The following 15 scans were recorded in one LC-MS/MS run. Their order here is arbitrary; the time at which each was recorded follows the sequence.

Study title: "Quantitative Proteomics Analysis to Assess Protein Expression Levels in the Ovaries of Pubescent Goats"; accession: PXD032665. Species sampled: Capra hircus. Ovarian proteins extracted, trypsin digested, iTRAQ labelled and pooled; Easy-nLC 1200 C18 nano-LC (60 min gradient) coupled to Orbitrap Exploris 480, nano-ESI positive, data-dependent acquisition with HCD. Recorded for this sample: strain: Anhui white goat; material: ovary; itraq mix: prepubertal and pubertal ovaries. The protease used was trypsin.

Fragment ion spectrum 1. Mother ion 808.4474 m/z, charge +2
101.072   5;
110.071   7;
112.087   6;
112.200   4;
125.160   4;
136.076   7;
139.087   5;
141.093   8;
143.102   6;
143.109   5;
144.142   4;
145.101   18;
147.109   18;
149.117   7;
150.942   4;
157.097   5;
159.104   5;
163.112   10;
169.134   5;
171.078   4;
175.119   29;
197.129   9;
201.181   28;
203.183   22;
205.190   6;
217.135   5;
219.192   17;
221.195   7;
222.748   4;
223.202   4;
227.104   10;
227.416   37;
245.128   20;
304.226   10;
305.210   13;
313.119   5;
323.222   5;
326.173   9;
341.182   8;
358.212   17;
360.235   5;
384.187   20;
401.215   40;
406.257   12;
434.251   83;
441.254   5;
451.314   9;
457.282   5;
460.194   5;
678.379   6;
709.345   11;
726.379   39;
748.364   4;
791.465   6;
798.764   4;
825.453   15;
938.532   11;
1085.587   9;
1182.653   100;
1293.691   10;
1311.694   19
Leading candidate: (+304.21)-EPFIVPVEPER, 0.99
What each peak is:
112.087,Imm-R-NH3
169.134,VP-CO internal
175.119,y1
197.129,VP internal
217.135,PF-CO internal
227.104,EP internal
245.128,PF internal
326.173,PVE internal
358.212,PFI internal
384.187,y3-NH3
401.215,y3
406.257,a1
434.251,b1
457.282,PFIV internal
678.379,b3
709.345,y6-NH3
726.379,y6
791.465,b4
825.453,y7
938.532,y8
1085.587,y9
1182.653,y10
tR = 46.4 min

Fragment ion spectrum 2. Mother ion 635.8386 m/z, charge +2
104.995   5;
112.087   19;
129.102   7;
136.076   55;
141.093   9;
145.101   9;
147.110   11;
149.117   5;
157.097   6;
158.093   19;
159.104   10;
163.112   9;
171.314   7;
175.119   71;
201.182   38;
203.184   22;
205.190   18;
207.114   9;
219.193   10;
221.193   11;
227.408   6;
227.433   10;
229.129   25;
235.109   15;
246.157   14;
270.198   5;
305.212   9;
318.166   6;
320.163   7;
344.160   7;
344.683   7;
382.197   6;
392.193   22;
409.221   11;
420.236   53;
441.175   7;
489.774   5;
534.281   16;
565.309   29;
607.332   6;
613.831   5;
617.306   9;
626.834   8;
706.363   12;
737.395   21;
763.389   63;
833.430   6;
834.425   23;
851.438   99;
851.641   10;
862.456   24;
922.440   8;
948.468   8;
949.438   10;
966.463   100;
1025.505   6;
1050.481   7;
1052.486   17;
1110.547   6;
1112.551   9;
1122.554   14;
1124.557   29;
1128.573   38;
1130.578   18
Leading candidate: (+304.21)-DNTAGVYAR, 0.99
What each peak is:
112.087,Imm-R-NH3
129.102,GV-CO internal
136.076,Imm-Y
157.097,GV internal
158.093,y1-NH3
175.119,y1
207.114,YA-CO internal
229.129,y2-NH3
235.109,YA internal
246.157,y2
305.212,whole tag
320.163,GVY internal
392.193,y3-NH3
409.221,y3
420.236,b1
534.281,b2
565.309,y5
607.332,a3
626.834,parent-H2O++
706.363,b4
737.395,y7
763.389,b5
833.430,y8-H2O
851.438,y8
862.456,b6
tR = 22.8 min

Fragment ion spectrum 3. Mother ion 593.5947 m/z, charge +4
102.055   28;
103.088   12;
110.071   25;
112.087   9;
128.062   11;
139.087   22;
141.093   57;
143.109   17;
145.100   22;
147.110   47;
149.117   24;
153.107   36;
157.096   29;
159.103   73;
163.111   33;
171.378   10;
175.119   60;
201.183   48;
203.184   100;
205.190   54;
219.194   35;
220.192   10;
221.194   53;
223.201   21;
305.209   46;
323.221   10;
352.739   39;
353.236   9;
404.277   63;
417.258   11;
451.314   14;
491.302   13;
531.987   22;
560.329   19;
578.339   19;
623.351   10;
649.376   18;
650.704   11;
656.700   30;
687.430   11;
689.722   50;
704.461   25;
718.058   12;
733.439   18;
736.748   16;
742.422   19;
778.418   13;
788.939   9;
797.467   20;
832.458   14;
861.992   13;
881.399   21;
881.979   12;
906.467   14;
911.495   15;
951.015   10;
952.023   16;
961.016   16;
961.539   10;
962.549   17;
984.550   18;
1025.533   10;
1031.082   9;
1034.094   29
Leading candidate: (+304.21)-VSSAEGAAK(+304.21)EEPK(+304.21)R, 0.99
What each peak is:
102.055,Imm-E
112.087,Imm-R-NH3
175.119,y1
305.209,whole tag
352.739,y3++
404.277,b1
417.258,y4++
491.302,b2
531.987,y9+++
560.329,b3-H2O
578.339,b3
649.376,b4
656.700,y13+++
687.430,y3-NH3
704.461,y3
733.439,y7++
778.418,b5
797.467,y9++
861.992,y10++
906.467,b7
962.549,y5
984.550,y13++
tR = 24.9 min

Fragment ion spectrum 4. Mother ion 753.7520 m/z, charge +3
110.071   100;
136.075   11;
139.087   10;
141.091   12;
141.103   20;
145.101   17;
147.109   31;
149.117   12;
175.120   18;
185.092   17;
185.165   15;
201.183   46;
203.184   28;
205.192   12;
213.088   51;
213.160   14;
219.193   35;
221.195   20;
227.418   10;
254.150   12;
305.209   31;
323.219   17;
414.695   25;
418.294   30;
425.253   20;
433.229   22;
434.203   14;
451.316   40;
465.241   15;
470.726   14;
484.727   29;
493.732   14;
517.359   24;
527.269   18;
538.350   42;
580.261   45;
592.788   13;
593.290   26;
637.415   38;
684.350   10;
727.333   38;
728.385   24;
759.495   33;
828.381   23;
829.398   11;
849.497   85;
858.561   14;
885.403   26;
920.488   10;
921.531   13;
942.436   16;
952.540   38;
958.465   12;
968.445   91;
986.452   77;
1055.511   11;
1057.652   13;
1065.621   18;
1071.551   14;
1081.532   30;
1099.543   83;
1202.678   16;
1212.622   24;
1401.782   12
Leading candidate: (+304.21)-C(+57.02)DFTGTLIVVPDVSK(+304.21), 0.99
What each peak is:
305.209,whole tag
425.253,y5++
451.316,y1
465.241,b1
538.350,y2
580.261,b2
637.415,y3
727.333,b3
828.381,b4
849.497,y5
885.403,b5
968.445,b6-H2O
986.452,b6
1081.532,b7-H2O
1099.543,b7
1212.622,b8
tR = 51.9 min

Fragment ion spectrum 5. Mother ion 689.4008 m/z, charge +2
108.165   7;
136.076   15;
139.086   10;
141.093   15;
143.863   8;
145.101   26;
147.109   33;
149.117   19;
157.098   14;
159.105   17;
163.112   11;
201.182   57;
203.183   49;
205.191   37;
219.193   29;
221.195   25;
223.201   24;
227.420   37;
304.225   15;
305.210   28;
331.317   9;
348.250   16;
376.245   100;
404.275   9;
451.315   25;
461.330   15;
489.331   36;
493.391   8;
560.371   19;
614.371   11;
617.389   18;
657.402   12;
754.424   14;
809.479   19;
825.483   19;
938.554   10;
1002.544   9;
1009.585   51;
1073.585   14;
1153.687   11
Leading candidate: (+304.21)-AIAGM(+15.99)YK(+304.21), 0.85; alternatively (+304.21)-ALAM(+15.99)GYK(+304.21), 0.15
What each peak is, assuming the first:
136.076,Imm-Y
305.210,whole tag
348.250,a1
376.245,b1
451.315,y1
461.330,a2
489.331,b2
560.371,b3
614.371,y2
617.389,b4
657.402,parent-CH4SO++
938.554,y6-CH4SO
1002.544,y6
tR = 29.7 min

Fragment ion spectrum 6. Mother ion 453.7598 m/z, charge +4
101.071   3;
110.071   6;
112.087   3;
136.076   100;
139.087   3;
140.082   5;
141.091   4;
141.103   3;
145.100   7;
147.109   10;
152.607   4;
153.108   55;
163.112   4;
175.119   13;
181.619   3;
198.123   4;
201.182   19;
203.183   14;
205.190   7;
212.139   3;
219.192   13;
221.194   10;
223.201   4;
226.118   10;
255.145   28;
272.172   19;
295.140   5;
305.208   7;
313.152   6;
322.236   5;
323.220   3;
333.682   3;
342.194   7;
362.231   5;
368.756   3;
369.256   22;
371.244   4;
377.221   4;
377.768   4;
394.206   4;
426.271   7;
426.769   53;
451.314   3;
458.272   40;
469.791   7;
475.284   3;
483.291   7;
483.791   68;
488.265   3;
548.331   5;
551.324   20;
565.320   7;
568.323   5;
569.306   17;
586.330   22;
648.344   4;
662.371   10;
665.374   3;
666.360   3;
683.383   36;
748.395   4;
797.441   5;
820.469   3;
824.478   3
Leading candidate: (+304.21)-K(+304.21)DNYPQSVPR, 0.99
What each peak is:
101.071,Imm-Q
112.087,Imm-R-NH3
136.076,Imm-Y
175.119,y1
198.123,PQ-CO internal
226.118,PQ internal
255.145,y2-NH3
272.172,y2
295.140,PQS-H2O internal
313.152,PQS internal
333.682,y6-NH3++
342.194,y6++
369.256,b1++
371.244,y3
426.769,b2++
458.272,y4
475.284,b3-NH3++
483.791,b3++
565.320,b4++
568.323,y5-H2O
569.306,y5-NH3
586.330,y5
665.374,y6-H2O
666.360,y6-NH3
683.383,y6
tR = 25.6 min

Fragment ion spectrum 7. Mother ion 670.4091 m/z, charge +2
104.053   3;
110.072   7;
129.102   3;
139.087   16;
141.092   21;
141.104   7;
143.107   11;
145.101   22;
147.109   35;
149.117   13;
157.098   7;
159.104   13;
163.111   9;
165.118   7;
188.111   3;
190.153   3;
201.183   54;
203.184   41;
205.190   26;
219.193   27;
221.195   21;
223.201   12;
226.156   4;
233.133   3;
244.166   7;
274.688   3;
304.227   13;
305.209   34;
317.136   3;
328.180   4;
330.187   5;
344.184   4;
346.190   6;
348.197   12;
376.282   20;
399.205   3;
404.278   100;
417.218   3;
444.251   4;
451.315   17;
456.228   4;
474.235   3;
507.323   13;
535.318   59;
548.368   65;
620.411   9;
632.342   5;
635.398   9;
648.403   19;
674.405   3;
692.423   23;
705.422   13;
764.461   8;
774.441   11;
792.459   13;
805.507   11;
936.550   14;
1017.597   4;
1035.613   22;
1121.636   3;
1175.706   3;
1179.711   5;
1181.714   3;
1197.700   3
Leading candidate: (+304.21)-VMIGSPK(+304.21), 0.99
What each peak is:
104.053,Imm-M
305.209,whole tag
376.282,a1
404.278,b1
451.315,y1
507.323,a2
535.318,b2
548.368,y2
620.411,a3
635.398,y3
648.403,b3
674.405,y4-H2O
692.423,y4
705.422,b4
764.461,a5
774.441,b5-H2O
792.459,b5
805.507,y5
936.550,y6
tR = 33.3 min

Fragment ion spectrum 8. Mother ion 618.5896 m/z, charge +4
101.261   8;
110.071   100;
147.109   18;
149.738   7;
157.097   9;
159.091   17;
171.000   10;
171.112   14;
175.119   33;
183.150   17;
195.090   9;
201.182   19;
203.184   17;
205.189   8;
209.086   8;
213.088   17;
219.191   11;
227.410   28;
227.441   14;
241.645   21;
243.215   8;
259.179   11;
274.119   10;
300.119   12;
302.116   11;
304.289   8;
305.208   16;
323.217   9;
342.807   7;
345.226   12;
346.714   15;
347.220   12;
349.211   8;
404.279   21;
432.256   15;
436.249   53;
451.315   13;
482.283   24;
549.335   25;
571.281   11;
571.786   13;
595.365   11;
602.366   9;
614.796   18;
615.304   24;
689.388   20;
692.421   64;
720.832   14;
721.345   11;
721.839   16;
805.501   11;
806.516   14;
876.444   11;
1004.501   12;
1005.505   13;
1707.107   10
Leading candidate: (+304.21)-MIPDDQHSPDLILPLHGLR, 0.99
What each peak is:
110.071,Imm-H
171.112,GL internal
175.119,y1
213.088,PD internal
241.645,y4++
300.119,SPD internal
345.226,y3
346.714,y6++
436.249,b1
482.283,y4
549.335,b2
571.281,b7++
571.786,b7++ isotope
595.365,y5
614.796,b8++
692.421,y6
720.832,b10++
805.501,y7
876.444,b5
1004.501,b6
1005.505,b6 isotope
tR = 49.2 min

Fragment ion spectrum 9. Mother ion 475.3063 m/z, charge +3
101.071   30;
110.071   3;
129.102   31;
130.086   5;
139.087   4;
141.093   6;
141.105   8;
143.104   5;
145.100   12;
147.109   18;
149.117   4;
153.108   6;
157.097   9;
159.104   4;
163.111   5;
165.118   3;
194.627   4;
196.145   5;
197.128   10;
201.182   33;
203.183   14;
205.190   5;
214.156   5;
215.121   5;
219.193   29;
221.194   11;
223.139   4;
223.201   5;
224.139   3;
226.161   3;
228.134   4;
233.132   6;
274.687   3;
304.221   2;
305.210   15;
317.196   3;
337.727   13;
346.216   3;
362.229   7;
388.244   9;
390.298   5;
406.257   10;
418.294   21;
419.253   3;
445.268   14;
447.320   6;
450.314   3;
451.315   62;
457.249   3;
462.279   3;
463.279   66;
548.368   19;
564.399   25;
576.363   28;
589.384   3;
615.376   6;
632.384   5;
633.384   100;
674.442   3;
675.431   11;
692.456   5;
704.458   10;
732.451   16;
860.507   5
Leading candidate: (+304.21)-TGIGVQLK(+304.21), 0.99
What each peak is:
101.071,Imm-Q
129.102,GV-CO internal
157.097,GV internal
226.161,y1++
228.134,VQ internal
305.210,whole tag
406.257,b1
445.268,b2-H2O
451.315,y1
463.279,b2
548.368,a3
564.399,y2
576.363,b3
615.376,b4-H2O
633.384,b4
674.442,y3-H2O
675.431,y3-NH3
692.456,y3
704.458,a5
732.451,b5
860.507,b6
tR = 36.6 min

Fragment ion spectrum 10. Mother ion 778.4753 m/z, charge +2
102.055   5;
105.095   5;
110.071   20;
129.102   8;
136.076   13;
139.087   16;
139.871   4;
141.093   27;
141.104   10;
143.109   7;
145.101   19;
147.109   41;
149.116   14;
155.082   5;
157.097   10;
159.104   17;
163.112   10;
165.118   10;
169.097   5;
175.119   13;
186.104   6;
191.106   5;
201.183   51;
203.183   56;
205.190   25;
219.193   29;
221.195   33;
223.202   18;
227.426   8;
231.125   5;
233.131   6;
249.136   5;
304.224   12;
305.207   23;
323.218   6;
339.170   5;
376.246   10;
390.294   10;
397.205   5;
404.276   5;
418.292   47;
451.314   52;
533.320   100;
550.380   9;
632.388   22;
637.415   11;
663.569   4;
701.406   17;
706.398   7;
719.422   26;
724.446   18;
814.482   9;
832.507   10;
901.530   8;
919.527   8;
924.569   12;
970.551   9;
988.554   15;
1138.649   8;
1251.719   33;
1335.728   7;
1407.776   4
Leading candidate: (+304.21)-IDVSLSSVK(+304.21), 0.99
What each peak is:
390.294,a1
418.292,b1
451.314,y1
533.320,b2
550.380,y2
632.388,b3
637.415,y3
701.406,b4-H2O
719.422,b4
724.446,y4
814.482,b5-H2O
832.507,b5
901.530,b6-H2O
919.527,b6
924.569,y6
988.554,b7-H2O
1138.649,y8
tR = 42.9 min

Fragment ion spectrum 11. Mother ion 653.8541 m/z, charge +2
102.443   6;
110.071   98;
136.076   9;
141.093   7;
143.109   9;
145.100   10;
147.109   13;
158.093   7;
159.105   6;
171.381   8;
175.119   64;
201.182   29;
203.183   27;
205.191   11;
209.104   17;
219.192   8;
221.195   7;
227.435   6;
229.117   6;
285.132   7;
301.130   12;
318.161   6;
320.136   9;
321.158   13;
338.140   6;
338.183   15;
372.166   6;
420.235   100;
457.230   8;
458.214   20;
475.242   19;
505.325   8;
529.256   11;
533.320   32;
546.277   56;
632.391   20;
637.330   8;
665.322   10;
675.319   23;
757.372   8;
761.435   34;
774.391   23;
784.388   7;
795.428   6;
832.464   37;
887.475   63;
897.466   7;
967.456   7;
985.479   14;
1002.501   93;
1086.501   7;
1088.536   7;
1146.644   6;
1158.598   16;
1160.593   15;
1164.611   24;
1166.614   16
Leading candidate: (+304.21)-DIVEAHYR, 0.99
What each peak is:
110.071,Imm-H
136.076,Imm-Y
158.093,y1-NH3
175.119,y1
209.104,AH internal
229.117,VE internal
301.130,HY internal
321.158,y2-NH3
338.183,y2
372.166,AHY internal
420.235,b1
457.230,y3-H2O
458.214,y3-NH3
475.242,y3
505.325,a2
529.256,y4-NH3
533.320,b2
546.277,y4
632.391,b3
675.319,y5
757.372,y6-NH3
761.435,b4
774.391,y6
832.464,b5
887.475,y7
tR = 27.1 min

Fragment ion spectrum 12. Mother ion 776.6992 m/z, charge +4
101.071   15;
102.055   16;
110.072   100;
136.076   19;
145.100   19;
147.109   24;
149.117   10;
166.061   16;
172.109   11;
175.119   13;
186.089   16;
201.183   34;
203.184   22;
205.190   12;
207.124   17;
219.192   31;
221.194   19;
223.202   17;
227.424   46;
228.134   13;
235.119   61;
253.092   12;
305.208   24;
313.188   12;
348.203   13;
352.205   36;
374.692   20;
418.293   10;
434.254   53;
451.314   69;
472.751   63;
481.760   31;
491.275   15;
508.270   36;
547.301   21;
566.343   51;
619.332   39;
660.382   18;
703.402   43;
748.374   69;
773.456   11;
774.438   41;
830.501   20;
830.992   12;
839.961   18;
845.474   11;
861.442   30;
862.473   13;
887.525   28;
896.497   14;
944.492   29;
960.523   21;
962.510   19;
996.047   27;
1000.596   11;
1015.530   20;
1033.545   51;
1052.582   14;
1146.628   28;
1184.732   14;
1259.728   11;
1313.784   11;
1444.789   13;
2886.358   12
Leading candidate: (+304.21)-EGQELTALLNAPHIQALLLAHDK(+304.21), 0.99
What each peak is:
101.071,Imm-Q
102.055,Imm-E
110.072,Imm-H
186.089,GQ internal
207.124,PH-CO internal
228.134,LN internal
235.119,PH internal
253.092,HD internal
313.188,IQA internal
348.203,PHI internal
352.205,y3++
434.254,b1
451.314,y1
491.275,b2
547.301,PHIQA internal
566.343,y2
619.332,b3
660.382,PHIQAL internal
703.402,y3
748.374,b4
773.456,y11-NH3++
774.438,y4
830.501,y12++
839.961,b13++
887.525,y5
896.497,b14++
944.492,b6-H2O
960.523,b15++
962.510,b6
996.047,b16++
1000.596,y6
1015.530,b7-H2O
1033.545,b7
1052.582,b17++
1146.628,b8
1184.732,y8
1259.728,b9
1444.789,b11
tR = 56.3 min

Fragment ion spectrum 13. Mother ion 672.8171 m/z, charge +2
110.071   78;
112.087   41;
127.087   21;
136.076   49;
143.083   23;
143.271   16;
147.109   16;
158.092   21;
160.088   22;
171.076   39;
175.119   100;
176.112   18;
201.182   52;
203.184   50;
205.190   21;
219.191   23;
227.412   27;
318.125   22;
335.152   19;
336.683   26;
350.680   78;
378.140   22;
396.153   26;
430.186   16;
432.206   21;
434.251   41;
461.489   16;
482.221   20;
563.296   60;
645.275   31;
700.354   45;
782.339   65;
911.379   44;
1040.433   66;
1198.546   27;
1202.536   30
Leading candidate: (+304.21)-EEHYFC(+57.02)R, 0.99
What each peak is:
110.071,Imm-H
112.087,Imm-R-NH3
136.076,Imm-Y
158.092,y1-NH3
175.119,y1
318.125,y2-NH3
335.152,y2
432.206,b4++
434.251,b1
482.221,y3
563.296,b2
645.275,y4
700.354,b3
782.339,y5
911.379,y6
tR = 24.9 min

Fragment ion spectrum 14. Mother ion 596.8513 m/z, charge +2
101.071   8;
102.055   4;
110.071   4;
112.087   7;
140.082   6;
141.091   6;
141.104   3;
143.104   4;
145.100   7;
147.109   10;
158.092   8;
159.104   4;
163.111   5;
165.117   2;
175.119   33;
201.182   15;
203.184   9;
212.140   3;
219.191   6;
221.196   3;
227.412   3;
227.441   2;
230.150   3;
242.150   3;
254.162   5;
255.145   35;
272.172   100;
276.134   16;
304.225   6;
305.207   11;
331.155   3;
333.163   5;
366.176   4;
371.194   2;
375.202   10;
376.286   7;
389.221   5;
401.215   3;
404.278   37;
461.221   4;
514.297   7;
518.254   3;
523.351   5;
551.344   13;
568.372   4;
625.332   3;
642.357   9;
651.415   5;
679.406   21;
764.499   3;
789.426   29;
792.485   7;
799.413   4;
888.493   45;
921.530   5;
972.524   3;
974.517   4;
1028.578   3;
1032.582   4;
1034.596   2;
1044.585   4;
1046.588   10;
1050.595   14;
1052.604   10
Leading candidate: (+304.21)-VFQLEPR, 0.99
What each peak is:
101.071,Imm-Q
102.055,Imm-E
112.087,Imm-R-NH3
158.092,y1-NH3
175.119,y1
242.150,QL internal
254.162,y2-H2O
255.145,y2-NH3
272.172,y2
276.134,FQ internal
371.194,QLE internal
376.286,a1
389.221,FQL internal
401.215,y3
404.278,b1
514.297,y4
523.351,a2
551.344,b2
625.332,y5-NH3
642.357,y5
651.415,a3
679.406,b3
764.499,a4
789.426,y6
792.485,b4
921.530,b5
tR = 42.0 min

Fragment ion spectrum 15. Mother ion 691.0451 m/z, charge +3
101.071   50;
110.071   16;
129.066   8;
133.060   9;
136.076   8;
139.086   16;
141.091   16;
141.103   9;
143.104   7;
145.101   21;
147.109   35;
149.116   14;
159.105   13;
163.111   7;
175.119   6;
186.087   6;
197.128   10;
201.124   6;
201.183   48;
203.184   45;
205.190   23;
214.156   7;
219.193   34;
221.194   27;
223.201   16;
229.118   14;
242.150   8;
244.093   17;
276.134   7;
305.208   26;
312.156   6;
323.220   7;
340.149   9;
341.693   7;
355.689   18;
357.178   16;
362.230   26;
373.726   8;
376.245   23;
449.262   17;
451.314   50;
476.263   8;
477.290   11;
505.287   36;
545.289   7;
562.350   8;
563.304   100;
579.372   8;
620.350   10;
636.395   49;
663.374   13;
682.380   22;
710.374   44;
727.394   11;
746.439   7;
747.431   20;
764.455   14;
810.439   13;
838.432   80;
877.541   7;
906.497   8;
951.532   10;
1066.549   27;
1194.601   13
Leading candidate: (+304.21)-GSNFQLDQLQGQK(+304.21), 0.99
What each peak is:
101.071,Imm-Q
357.178,QLD internal
362.230,b1
449.262,b2
451.314,y1
545.289,b3-H2O
562.350,y2-NH3
563.304,b3
579.372,y2
636.395,y3
682.380,a4
710.374,b4
746.439,y4-H2O
747.431,y4-NH3
764.455,y4
810.439,a5
838.432,b5
877.541,y5
951.532,b6
1066.549,b7
1194.601,b8
tR = 38.2 min